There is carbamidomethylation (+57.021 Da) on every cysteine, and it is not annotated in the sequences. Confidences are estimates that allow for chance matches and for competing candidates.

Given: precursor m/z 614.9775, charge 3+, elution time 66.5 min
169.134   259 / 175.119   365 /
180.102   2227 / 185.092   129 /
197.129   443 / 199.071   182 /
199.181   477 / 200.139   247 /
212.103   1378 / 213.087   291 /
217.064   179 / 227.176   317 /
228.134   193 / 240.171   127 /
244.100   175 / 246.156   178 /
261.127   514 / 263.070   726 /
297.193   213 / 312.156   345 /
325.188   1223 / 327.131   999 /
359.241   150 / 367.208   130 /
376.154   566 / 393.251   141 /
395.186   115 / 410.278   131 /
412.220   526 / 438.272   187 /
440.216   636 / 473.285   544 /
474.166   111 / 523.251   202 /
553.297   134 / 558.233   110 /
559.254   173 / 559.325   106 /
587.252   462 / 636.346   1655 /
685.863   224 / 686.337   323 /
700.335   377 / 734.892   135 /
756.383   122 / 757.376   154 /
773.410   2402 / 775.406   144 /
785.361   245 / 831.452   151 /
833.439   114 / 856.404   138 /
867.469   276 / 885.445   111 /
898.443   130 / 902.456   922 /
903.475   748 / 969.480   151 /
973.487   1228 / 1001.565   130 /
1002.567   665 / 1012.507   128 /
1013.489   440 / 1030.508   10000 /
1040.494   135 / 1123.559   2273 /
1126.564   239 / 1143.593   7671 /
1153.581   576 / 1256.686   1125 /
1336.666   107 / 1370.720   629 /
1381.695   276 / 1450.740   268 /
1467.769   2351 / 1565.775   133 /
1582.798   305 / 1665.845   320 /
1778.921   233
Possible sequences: {"IM(+15.99)DPNIIGAEHYNIAR": 0.99}
Molecular formula: C80H127N23O25S
Precursor error: +0.7 ppm
Matched intensity: 77%
Backbone bonds with an ion: 14 of 15
Source protein: ATP synthase subunit beta (g.22941, A0A1B6ENI6)
Residues whose order the peaks leave open: I1-M2
Ions assigned: 175.119 y1+ | 185.092 DP-CO internal | 197.129 b2-CH4SO+ | 199.181 II-CO internal | 200.139 NI-CO internal | 212.103 PN internal | 213.087 DP internal | 227.176 II internal | 228.134 NI internal | 246.156 y2+ | 261.127 b2+ | 263.070 M(+15.99)D internal | 312.156 b3-CH4SO+ | 325.188 PNI internal | 327.131 DPN internal | 359.241 y3+ | 376.154 b3+ | 438.272 PNII internal | 440.216 DPNI internal | 473.285 y4+ | 474.166 M(+15.99)DPN internal | 523.251 b5-CH4SO+ | 559.254 a5+ | 587.252 b5+ | 636.346 y5+ | 685.863 y12++ | 700.335 b6+ | 756.383 y6-NH3+ | 773.410 y6+ | 902.456 y7+ | 973.487 y8+ | 1013.489 y9-NH3+ | 1030.508 y9+ | 1126.564 y10-NH3+ | 1143.593 y10+ | 1256.686 y11+ | 1370.720 y12+ | 1450.740 y13-NH3+ | 1467.769 y13+ | 1565.775 y14-NH3+ | 1582.798 y14+ | 1665.845 y15-CH4SO+

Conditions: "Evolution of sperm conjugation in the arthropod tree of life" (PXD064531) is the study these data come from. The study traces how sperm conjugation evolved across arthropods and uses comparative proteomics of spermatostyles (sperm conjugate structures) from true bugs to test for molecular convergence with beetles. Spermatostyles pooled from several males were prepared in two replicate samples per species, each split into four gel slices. Recorded for this sample: organism: Cuerna striata; material: spermatostyles (pooled from several males); extract: SDS-PAGE gel slice, in-gel tryptic digest; fraction: gel slice 3. Digest: trypsin. Acquisition was done on Orbitrap Fusion Lumos.